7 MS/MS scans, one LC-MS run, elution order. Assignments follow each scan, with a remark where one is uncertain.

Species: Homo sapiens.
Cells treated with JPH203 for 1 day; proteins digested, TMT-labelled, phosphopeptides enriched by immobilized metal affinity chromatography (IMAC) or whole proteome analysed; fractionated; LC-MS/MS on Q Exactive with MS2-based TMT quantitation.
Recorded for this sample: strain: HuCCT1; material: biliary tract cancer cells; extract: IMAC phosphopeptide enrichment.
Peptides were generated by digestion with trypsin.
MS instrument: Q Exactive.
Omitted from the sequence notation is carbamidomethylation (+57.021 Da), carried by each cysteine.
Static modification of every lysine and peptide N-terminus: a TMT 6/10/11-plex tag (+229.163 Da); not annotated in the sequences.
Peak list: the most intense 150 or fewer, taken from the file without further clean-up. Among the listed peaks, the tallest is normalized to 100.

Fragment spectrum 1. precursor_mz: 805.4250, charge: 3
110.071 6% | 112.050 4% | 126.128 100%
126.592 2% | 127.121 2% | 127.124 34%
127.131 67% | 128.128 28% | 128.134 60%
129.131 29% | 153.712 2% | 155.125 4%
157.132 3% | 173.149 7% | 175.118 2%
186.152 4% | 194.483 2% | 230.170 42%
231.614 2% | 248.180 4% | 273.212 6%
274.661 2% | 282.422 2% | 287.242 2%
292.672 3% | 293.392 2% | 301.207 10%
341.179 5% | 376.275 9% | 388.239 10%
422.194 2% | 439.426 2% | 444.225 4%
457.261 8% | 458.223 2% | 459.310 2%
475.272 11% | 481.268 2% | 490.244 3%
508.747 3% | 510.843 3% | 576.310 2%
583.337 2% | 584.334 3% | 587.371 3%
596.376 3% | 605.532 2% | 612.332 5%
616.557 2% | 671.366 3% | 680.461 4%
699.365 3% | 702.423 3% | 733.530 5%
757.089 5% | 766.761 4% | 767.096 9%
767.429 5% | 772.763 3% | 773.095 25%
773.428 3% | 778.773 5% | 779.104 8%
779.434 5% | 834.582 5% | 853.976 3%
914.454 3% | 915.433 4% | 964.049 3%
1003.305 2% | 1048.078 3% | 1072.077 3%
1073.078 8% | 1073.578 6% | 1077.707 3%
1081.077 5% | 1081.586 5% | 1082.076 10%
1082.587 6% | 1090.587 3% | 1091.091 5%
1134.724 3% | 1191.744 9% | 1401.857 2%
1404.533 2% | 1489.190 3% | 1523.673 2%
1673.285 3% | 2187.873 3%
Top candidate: ASSHSSQT(ph)QGGGSVTKK, 70%; else ASSHSS(ph)QTQGGGSVTKK, 20%; else ASSHS(ph)SQTQGGGSVTKK, 10%
Neutral mass: 2413.253 Da
Labelled peaks (top candidate):
  110.071 immonium H
  126.128 reporter ion
  127.121 reporter ion
  127.124 reporter ion
  127.131 reporter ion
  128.128 reporter ion
  128.134 reporter ion
  129.131 reporter ion
  230.170 cleaved tag
  273.212 a1
  301.207 b1
  341.179 b5-H2O++
  376.275 y1
  388.239 b2
  457.261 b3-H2O
  475.272 b3
  510.843 y5++
  584.334 a4
  587.371 y8-H2O++
  596.376 y8++
  612.332 b4
  671.366 a5
  699.365 b5
  733.530 y2
  772.763 precursor-H3PO4+++
  834.582 y3
  914.454 b7
  1077.707 y6
  1134.724 y7
  1191.744 y8

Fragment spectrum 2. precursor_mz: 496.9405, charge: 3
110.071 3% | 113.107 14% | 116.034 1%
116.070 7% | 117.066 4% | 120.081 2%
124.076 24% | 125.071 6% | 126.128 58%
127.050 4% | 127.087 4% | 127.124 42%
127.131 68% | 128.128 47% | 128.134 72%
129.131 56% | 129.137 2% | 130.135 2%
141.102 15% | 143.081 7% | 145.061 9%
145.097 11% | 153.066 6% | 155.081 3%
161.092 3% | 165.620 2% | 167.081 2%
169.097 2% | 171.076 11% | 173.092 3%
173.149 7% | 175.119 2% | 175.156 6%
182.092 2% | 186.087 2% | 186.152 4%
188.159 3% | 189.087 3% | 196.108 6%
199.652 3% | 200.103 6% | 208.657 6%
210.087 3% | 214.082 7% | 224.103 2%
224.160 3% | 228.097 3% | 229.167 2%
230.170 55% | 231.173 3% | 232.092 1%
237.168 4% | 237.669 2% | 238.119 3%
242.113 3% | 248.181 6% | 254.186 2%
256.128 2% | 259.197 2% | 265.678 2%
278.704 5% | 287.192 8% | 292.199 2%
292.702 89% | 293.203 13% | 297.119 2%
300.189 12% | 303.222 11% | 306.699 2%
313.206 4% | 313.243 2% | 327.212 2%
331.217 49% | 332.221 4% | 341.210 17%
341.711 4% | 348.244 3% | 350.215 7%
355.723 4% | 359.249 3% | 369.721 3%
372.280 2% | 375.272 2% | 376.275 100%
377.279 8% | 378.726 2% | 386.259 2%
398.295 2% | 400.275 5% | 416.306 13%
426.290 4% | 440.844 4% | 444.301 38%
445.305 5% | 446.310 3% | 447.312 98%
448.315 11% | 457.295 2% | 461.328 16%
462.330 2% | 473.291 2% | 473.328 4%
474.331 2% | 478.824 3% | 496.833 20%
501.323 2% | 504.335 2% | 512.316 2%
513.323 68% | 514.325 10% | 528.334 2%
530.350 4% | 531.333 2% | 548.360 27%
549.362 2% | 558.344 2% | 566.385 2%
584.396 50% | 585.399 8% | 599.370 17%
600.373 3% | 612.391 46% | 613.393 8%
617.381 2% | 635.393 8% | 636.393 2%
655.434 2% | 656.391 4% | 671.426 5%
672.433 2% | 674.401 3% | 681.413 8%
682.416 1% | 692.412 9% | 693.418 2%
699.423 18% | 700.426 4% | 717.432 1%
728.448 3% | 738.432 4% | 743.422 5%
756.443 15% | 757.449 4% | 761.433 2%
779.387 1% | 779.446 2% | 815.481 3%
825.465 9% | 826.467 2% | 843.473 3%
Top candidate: TIS(ph)VSGSTAK, 95%
Modified residues: phosphorylation on S3
Bonds covered: 8 of 9
Neutral mass: 1487.800 Da
Labelled peaks:
  117.066 internal SG-CO
  126.128 reporter ion
  127.050 internal SG-H2O
  127.124 reporter ion
  127.131 reporter ion
  128.128 reporter ion
  128.134 reporter ion
  129.131 reporter ion
  129.137 reporter ion
  130.135 reporter ion
  145.061 internal SG
  145.097 internal TA-CO
  155.081 internal TA-H2O
  161.092 internal ST-CO
  171.076 internal ST-H2O
  173.092 internal TA
  189.087 internal ST
  214.082 internal SGS-H2O
  224.160 y2++
  230.170 cleaved tag
  231.173 cleaved tag isotope
  232.092 internal SGS
  265.678 y3-H2O++
  303.222 a1
  331.217 b1
  332.221 b1 isotope
  359.249 y1-NH3
  376.275 y1
  377.279 y1 isotope
  416.306 a2
  426.290 b2-H2O
  444.301 b2
  445.305 b2 isotope
  446.310 b2 2nd isotope
  447.312 y2
  448.315 y2 isotope
  513.323 b3-H3PO4
  514.325 b3-H3PO4 isotope
  530.350 y3-H2O
  531.333 y3-NH3
  548.360 y3
  549.362 y3 isotope
  612.391 b4-H3PO4
  613.393 b4-H3PO4 isotope
  617.381 y4-H2O
  635.393 y4
  636.393 y4 isotope
  674.401 y5-H2O
  692.412 y5
  693.418 y5 isotope
  699.423 b5-H3PO4
  700.426 b5-H3PO4 isotope
  756.443 b6-H3PO4
  757.449 b6-H3PO4 isotope
  761.433 y6-H2O
  779.387 b5-H2O
  779.446 y6
  843.473 b7-H3PO4

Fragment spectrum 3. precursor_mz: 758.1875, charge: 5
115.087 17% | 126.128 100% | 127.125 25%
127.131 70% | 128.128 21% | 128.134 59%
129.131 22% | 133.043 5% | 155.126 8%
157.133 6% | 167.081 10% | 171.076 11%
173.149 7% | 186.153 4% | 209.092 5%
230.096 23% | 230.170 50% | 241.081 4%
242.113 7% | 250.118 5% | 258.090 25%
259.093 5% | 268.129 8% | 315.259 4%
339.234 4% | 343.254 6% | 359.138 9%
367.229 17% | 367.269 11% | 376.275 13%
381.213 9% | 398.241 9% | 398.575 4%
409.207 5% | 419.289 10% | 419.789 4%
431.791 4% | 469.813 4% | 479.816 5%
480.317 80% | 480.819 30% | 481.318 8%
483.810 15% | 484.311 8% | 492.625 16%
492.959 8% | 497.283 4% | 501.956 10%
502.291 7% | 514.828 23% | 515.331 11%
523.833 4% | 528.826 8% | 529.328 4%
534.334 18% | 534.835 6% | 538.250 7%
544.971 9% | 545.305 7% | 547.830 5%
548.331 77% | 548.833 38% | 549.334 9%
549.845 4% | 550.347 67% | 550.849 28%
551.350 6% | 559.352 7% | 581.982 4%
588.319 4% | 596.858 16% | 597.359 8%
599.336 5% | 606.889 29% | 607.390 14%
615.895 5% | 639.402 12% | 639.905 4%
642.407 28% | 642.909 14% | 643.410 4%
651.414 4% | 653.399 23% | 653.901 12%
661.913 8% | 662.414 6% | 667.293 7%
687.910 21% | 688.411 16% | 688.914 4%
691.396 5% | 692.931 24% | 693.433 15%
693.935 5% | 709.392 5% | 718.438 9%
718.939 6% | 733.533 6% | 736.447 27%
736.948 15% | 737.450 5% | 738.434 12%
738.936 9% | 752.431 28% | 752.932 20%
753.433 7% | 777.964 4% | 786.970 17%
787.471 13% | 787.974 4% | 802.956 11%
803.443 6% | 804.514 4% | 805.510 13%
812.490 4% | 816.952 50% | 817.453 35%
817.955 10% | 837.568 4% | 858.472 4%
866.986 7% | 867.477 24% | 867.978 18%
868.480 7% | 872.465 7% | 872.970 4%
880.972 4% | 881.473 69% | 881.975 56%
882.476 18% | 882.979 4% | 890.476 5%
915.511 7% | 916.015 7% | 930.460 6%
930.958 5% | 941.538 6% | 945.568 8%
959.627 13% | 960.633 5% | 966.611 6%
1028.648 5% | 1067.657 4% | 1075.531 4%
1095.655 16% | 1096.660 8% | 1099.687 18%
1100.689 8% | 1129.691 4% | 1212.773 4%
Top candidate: HIKEEPLS(ph)EEEPCTSTAIAS(ph)PEKK, 99%
Modified residues: phosphorylation on S8 and phosphorylation on S20
Bonds covered: 14 of 23
Neutral mass: 3785.901 Da
Labelled peaks:
  126.128 reporter ion
  127.125 reporter ion
  127.131 reporter ion
  128.128 reporter ion
  128.134 reporter ion
  129.131 reporter ion
  133.043 immonium C(cam)
  230.096 internal PC-CO
  230.170 cleaved tag
  241.081 internal EE-H2O
  258.090 internal PC
  259.093 internal EE
  339.234 a1
  359.138 internal PCT
  367.229 b1
  367.269 y2++
  376.275 y1
  398.241 b6+++
  398.575 b6+++ isotope
  419.289 b3++
  419.789 b3++ isotope
  431.791 y3++
  480.317 b2
  481.318 b2 isotope
  483.810 b4++
  484.311 b4++ isotope
  514.828 y5-H3PO4++
  515.331 y5-H3PO4++ isotope
  548.331 b5++
  548.833 b5++ isotope
  549.334 b5++ 2nd isotope
  550.347 y6-H3PO4++
  550.849 y6-H3PO4++ isotope
  551.350 y6-H3PO4++ 2nd isotope
  596.858 b6++
  597.359 b6++ isotope
  599.336 y6++
  606.889 y7-H3PO4++
  607.390 y7-H3PO4++ isotope
  642.407 y8-H3PO4++
  642.909 y8-H3PO4++ isotope
  643.410 y8-H3PO4++ 2nd isotope
  653.399 b7++
  653.901 b7++ isotope
  687.910 b8-H3PO4++
  688.411 b8-H3PO4++ isotope
  688.914 b8-H3PO4++ 2nd isotope
  691.396 y8++
  692.931 y9-H3PO4++
  693.433 y9-H3PO4++ isotope
  693.935 y9-H3PO4++ 2nd isotope
  733.533 y2
  736.447 y10-H3PO4++
  736.948 y10-H3PO4++ isotope
  737.450 y10-H3PO4++ 2nd isotope
  752.431 b9-H3PO4++
  752.932 b9-H3PO4++ isotope
  753.433 b9-H3PO4++ 2nd isotope
  786.970 y11-H3PO4++
  787.471 y11-H3PO4++ isotope
  787.974 y11-H3PO4++ 2nd isotope
  816.952 b10-H3PO4++
  817.453 b10-H3PO4++ isotope
  817.955 b10-H3PO4++ 2nd isotope
  837.568 b3
  866.986 y12-H3PO4++
  881.473 b11-H3PO4++
  881.975 b11-H3PO4++ isotope
  882.476 b11-H3PO4++ 2nd isotope
  882.979 b11-H3PO4++ 3rd isotope
  915.511 y13-H3PO4++
  916.015 y13-H3PO4++ isotope
  930.460 b11++
  930.958 b11++ isotope
  959.627 y4
  960.633 y4 isotope
  966.611 b4
  1028.648 y5-H3PO4
  1067.657 a5
  1095.655 b5
  1096.660 b5 isotope
  1099.687 y6-H3PO4
  1100.689 y6-H3PO4 isotope
  1212.773 y7-H3PO4

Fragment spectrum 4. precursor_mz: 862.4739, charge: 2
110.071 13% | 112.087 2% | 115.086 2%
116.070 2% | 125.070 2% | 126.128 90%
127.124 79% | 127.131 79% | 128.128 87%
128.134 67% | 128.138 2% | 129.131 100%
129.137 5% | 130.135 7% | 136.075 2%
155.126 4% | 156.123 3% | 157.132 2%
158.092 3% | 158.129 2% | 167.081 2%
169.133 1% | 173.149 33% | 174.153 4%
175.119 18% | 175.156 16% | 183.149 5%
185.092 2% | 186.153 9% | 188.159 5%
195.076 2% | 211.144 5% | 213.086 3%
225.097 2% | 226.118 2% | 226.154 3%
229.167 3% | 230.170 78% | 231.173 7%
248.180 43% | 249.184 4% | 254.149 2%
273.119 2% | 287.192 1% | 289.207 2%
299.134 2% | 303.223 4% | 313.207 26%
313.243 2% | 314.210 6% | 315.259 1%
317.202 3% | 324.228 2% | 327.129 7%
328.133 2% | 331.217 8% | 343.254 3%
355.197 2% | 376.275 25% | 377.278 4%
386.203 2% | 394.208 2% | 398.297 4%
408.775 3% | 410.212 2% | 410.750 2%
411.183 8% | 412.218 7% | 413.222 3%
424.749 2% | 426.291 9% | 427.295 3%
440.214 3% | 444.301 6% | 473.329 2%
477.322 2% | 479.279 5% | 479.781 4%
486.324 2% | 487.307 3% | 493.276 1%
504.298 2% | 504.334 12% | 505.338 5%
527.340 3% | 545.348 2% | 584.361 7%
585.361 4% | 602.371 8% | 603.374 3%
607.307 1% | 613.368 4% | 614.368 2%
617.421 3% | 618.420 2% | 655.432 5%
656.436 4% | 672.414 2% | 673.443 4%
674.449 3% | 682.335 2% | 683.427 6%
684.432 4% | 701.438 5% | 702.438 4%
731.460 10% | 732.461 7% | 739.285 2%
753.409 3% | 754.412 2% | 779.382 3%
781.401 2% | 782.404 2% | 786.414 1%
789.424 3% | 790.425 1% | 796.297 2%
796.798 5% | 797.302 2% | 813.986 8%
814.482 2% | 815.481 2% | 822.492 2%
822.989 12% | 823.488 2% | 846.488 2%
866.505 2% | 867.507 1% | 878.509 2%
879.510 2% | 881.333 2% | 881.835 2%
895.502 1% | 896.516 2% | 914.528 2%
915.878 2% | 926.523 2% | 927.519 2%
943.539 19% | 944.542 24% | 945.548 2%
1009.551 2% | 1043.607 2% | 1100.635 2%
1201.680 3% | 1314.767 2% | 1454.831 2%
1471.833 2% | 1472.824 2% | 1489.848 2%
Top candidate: TIT(ph)GVPDNIQK, 95%
Modified residues: phosphorylation on T3
Bonds covered: 9 of 10
Neutral mass: 1722.933 Da
Labelled peaks:
  126.128 reporter ion
  127.124 reporter ion
  127.131 reporter ion
  128.128 reporter ion
  128.134 reporter ion
  128.138 reporter ion
  129.131 reporter ion
  129.137 reporter ion
  130.135 reporter ion
  230.170 cleaved tag
  231.173 cleaved tag isotope
  254.149 internal GVP
  303.223 a1
  327.129 internal PDN
  328.133 internal PDN isotope
  331.217 b1
  376.275 y1
  377.278 y1 isotope
  426.291 b2-H2O
  427.295 b2-H2O isotope
  440.214 internal PDNI
  444.301 b2
  486.324 y2-H2O
  487.307 y2-NH3
  504.334 y2
  505.338 y2 isotope
  527.340 b3-H3PO4
  584.361 b4-H3PO4
  585.361 b4-H3PO4 isotope
  607.307 b3-H2O
  617.421 y3
  618.420 y3 isotope
  682.335 b4
  683.427 b5-H3PO4
  684.432 b5-H3PO4 isotope
  731.460 y4
  732.461 y4 isotope
  753.409 a5
  754.412 a5 isotope
  781.401 b5
  782.404 b5 isotope
  846.488 y5
  895.502 b7-H3PO4
  943.539 y6
  1009.551 b8-H3PO4

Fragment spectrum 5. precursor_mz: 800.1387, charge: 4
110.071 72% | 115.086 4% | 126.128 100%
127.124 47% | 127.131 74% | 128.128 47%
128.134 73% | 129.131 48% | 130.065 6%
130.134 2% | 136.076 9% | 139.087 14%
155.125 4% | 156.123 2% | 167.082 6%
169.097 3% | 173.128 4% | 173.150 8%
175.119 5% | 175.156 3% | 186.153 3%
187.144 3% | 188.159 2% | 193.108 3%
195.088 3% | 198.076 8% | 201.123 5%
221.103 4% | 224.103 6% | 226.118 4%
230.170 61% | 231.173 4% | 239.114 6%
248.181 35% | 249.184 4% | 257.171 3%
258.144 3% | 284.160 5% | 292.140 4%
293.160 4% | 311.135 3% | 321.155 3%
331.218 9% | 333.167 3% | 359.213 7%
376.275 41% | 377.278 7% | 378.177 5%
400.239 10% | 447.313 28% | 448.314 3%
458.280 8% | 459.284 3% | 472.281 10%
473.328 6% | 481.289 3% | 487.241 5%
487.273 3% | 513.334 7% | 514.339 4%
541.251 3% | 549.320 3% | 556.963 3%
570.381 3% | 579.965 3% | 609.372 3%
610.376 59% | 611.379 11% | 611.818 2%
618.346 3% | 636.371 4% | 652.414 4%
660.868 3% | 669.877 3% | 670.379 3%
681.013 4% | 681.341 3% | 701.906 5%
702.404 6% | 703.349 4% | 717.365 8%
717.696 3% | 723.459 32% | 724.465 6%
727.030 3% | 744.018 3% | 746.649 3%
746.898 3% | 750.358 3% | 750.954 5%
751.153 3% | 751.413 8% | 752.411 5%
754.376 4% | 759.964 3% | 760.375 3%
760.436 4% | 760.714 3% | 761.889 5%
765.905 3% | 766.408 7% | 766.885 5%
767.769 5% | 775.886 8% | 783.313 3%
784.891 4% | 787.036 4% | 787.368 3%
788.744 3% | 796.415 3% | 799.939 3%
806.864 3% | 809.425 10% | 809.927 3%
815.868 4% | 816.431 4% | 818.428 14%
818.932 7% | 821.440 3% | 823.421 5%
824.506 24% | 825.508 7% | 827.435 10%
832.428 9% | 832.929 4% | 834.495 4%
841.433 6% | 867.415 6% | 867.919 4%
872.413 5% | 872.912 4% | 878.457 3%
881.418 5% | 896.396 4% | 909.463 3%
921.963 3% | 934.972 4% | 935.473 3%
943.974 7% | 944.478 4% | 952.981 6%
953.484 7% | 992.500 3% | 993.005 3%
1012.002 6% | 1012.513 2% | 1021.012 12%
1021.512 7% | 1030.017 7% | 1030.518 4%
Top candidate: TS(ph)SESIYSRPGSSIPGS(ph)PGHTIYAK, 55%; else TSS(ph)ESIYSRPGSSIPGS(ph)PGHTIYAK, 25%; else TS(ph)SESIYSRPGSSIPGSPGHT(ph)IYAK, 5%
Neutral mass: 3196.526 Da
Labelled peaks (top candidate):
  110.071 immonium H
  126.128 reporter ion
  127.124 reporter ion
  127.131 reporter ion
  128.128 reporter ion
  128.134 reporter ion
  129.131 reporter ion
  130.134 reporter ion
  136.076 immonium Y
  173.128 internal SI-CO
  195.088 internal GH
  201.123 internal SI
  221.103 internal HT-H2O
  230.170 cleaved tag
  231.173 cleaved tag isotope
  239.114 internal HT
  292.140 internal PGH
  331.218 b1
  376.275 y1
  377.278 y1 isotope
  400.239 b2-H3PO4
  447.313 y2
  448.314 y2 isotope
  472.281 y6-H2O++
  481.289 y6++
  487.273 b3-H3PO4
  549.320 y8-H2O++
  610.376 y3
  611.379 y3 isotope
  611.818 b9-H3PO4++
  669.877 y11-H3PO4++
  670.379 y11-H3PO4++ isotope
  703.349 b5-H3PO4
  723.459 y4
  724.465 y4 isotope
  766.885 y12-NH3++
  775.886 b13-H3PO4++
  783.313 b5-H2O
  815.868 b13-H2O++
  816.431 b6-H3PO4
  824.506 y5
  825.508 y5 isotope
  832.428 b14-H3PO4++
  832.929 b14-H3PO4++ isotope
  872.413 b14-H2O++
  872.912 b14-H2O++ isotope
  881.418 b14++
  896.396 b6-H2O
  909.463 b16-H3PO4++

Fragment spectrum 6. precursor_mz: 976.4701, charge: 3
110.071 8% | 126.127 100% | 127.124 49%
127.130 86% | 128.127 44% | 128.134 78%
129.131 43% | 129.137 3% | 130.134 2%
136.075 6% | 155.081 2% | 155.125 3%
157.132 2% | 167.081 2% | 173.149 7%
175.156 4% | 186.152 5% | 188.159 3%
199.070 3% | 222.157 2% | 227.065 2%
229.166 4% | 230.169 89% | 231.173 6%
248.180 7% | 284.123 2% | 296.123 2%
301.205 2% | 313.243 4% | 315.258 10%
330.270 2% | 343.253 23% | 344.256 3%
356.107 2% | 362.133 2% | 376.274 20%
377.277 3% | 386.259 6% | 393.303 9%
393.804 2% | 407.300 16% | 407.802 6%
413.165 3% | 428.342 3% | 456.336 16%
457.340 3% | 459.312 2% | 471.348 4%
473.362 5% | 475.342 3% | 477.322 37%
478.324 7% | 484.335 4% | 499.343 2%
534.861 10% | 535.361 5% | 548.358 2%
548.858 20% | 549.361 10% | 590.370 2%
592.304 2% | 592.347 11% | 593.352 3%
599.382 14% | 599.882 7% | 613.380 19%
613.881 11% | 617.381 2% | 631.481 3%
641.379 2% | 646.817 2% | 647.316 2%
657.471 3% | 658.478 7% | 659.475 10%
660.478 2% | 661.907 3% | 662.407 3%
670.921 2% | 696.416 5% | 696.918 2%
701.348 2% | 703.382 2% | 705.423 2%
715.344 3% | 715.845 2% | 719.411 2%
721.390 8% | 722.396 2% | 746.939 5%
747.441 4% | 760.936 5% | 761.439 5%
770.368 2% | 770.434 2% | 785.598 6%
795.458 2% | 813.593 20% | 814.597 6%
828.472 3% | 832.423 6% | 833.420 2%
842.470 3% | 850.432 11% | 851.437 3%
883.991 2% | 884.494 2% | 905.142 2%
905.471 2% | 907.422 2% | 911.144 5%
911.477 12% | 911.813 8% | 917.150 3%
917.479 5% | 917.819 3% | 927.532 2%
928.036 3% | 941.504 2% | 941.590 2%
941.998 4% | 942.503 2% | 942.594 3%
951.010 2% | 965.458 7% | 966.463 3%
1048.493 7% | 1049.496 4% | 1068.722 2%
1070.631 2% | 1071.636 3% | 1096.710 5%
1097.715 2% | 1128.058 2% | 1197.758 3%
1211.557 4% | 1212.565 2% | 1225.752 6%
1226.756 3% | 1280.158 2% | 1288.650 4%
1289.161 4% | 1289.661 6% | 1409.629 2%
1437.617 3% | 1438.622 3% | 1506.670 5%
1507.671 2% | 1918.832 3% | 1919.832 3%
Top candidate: LLKPGEEPS(ph)EYT(ph)DEEDTK, 99%
Modified residues: phosphorylation on S9 and phosphorylation on T12
Bonds covered: 13 of 17
Neutral mass: 2926.388 Da
Labelled peaks:
  126.127 reporter ion
  127.124 reporter ion
  127.130 reporter ion
  128.127 reporter ion
  128.134 reporter ion
  129.131 reporter ion
  129.137 reporter ion
  130.134 reporter ion
  136.075 immonium Y
  155.081 internal PG
  230.169 cleaved tag
  231.173 cleaved tag isotope
  284.123 internal PGE
  315.258 a1
  343.253 b1
  344.256 b1 isotope
  376.274 y1
  377.277 y1 isotope
  407.300 b3++
  407.802 b3++ isotope
  413.165 internal PGEE
  428.342 a2
  456.336 b2
  457.340 b2 isotope
  459.312 y2-H2O
  471.348 internal LK
  477.322 y2
  478.324 y2 isotope
  484.335 b5++
  548.858 b6++
  549.361 b6++ isotope
  592.347 y3
  593.352 y3 isotope
  613.380 b7++
  613.881 b7++ isotope
  641.379 internal KPGE
  661.907 b8++
  662.407 b8++ isotope
  696.416 b9-H3PO4++
  696.918 b9-H3PO4++ isotope
  703.382 y4-H2O
  721.390 y4
  722.396 y4 isotope
  760.936 b10-H3PO4++
  761.439 b10-H3PO4++ isotope
  785.598 a3
  813.593 b3
  814.597 b3 isotope
  832.423 y5-H2O
  833.420 y5-H2O isotope
  842.470 b11-H3PO4++
  850.432 y5
  851.437 y5 isotope
  965.458 y6
  966.463 y6 isotope
  1048.493 y7-H3PO4
  1049.496 y7-H3PO4 isotope
  1096.710 b6
  1097.715 b6 isotope
  1197.758 a7
  1211.557 y8-H3PO4
  1212.565 y8-H3PO4 isotope
  1225.752 b7
  1226.756 b7 isotope

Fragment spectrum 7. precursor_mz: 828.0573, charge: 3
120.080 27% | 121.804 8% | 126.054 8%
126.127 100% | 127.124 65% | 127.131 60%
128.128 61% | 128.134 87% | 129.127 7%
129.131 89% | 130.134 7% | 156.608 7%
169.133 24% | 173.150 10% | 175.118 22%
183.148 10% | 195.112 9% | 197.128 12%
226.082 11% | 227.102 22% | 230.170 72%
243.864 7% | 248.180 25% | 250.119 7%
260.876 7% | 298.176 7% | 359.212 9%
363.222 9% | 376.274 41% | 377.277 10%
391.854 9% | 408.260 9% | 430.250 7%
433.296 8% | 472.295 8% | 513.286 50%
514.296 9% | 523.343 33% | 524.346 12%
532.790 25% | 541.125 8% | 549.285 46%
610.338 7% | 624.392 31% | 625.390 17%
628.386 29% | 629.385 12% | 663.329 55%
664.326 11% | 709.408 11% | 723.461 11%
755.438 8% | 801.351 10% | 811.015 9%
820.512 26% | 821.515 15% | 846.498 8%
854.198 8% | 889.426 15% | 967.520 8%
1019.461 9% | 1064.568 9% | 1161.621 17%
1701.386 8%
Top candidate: GFDNPEENS(ph)SEFPVTFK, 55%; else GFDNPEENSS(ph)EFPVTFK, 45%
Neutral mass: 2481.150 Da
Labelled peaks (top candidate):
  120.080 immonium F
  126.127 reporter ion
  127.124 reporter ion
  127.131 reporter ion
  128.128 reporter ion
  128.134 reporter ion
  129.127 reporter ion
  129.131 reporter ion
  130.134 reporter ion
  230.170 cleaved tag
  298.176 internal PVT
  376.274 y1
  377.277 y1 isotope
  523.343 y2
  524.346 y2 isotope
  549.285 b3
  624.392 y3
  625.390 y3 isotope
  663.329 b4
  723.461 y4
  820.512 y5
  821.515 y5 isotope
  889.426 b6